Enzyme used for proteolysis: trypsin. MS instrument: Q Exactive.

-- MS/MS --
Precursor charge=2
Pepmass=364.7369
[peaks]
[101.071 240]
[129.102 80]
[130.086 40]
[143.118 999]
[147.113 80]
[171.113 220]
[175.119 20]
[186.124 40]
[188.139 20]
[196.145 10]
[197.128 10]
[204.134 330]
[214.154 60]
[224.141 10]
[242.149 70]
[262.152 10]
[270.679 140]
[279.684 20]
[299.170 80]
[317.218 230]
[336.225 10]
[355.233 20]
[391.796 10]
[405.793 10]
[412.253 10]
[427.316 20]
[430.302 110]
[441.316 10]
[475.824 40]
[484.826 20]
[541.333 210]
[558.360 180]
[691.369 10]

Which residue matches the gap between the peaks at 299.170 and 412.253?
A residue mass of 113.084, that of leucine or isoleucine (L/I), matches the observed gap of 113.083.

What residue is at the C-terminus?
K = lysine.

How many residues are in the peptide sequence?
It has 7 residues.

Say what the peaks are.
147.113 -> y1 +K; 204.134 -> y2 +G; 317.218 -> y3 +L; 430.302 -> y4 +I; 558.360 -> y5 +Q; 279.684 -> y5++; 336.225 -> y6++ +L; 171.113 -> b2 +GL; 299.170 -> b3 +Q; 412.253 -> b4 +I; 129.102 -> y1-H2O; 130.086 -> y1-NH3; 186.124 -> y2-H2O; 541.333 -> y5-NH3; 143.118 -> a2; 214.154 -> int(LQ-CO); 242.149 -> int(LQ); 355.233 -> int(LQI); 101.071 -> immonium Q

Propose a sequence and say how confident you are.
GLQILGK (99%)